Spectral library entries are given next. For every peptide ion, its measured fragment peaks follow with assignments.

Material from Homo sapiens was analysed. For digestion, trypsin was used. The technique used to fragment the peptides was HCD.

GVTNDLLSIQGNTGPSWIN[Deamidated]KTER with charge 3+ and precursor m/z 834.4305
129.103=36[a2] 136.077=8 157.098=12[b2] 175.120=9[y1]
216.099=10[int(TN)] 226.120=11 258.145=9[b3] 331.127=27[int(TND)]
343.166=7 405.210=8[y3] 444.211=8[int(TNDL)] 470.189=11[b5-17]
533.308=22[y4] 555.282=8 583.276=9[b6-17] 594.803=8[y10^2+]
645.333=9[y11^2+] 648.333=17[y5] 730.863=29[y13^2+] 757.405=10
761.415=10[y6] 768.434=11 785.887=9[y14-18^2+] 786.379=28[y14-17^2+]
792.406=8 794.893=29[y14^2+] 851.436=27[y15^2+] 886.440=13[y16-17^2+]
894.952=100[y16^2+] 942.498=9[y17-18^2+] 942.986=9[y17-17^2+] 951.494=56[y17^2+]
1008.038=22[y18^2+] 1065.551=21[y19^2+] 1122.573=16[y20^2+] 1131.586=16[y9]
1173.100=14[y21^2+] 1188.608=21[y10] 1289.653=10[y11] 1460.712=14[y13]
Reliability: 0.99

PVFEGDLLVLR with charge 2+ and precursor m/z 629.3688
101.071=5 110.072=6 120.081=21[imm(F)] 129.102=3
130.065=5 136.076=10 137.117=3 143.118=4
155.127=3 169.134=100[a2] 173.129=10 175.119=9[y1]
185.128=5 185.165=5[int(LV-28)] 197.129=58[b2] 199.180=3
201.124=5 213.160=3[int(LV)] 214.155=3 215.140=3
219.149=5 229.155=4 249.123=6[int(FE-28)] 277.118=6[int(FE)]
282.179=3 288.204=4[y2] 344.198=9[b3] 387.271=5[y3]
473.239=4[b4] 500.354=4[y4] 586.319=3 613.440=22[y5]
650.315=6 728.469=5[y6] 785.489=32[y7] 862.460=3
896.518=3[y8-18] 914.532=26[y8] 1061.600=84[y9] 1160.670=12[y10]
Reliability: 0.99

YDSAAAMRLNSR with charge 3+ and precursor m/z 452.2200
115.087=5 119.050=12 129.103=38 131.082=7[int(SA-28)]
136.076=99[imm(Y)] 147.045=2 159.077=7[int(SA)] 159.091=3
171.150=8 175.119=11[y1] 185.056=3 199.145=3
207.113=7 230.114=5[int(SAA)] 230.150=5 233.092=18
251.103=19[a2] 256.093=7 272.172=3 279.098=12[b2]
304.161=4 314.172=5 336.695=5 424.232=10[y7^2+]
459.751=23[y8^2+] 477.281=9 489.279=8[y4] 495.270=17[y9^2+]
529.782=5[y10-18^2+] 538.786=100[y10^2+] 587.293=16[y11-18^2+] 590.369=5
596.299=74[y11^2+] 628.354=8[y5-17] 672.383=33 673.386=38
705.394=17 759.388=8[y6-17] 830.428=11[y7-17] 901.471=8[y8-17]
Reliability: 0.90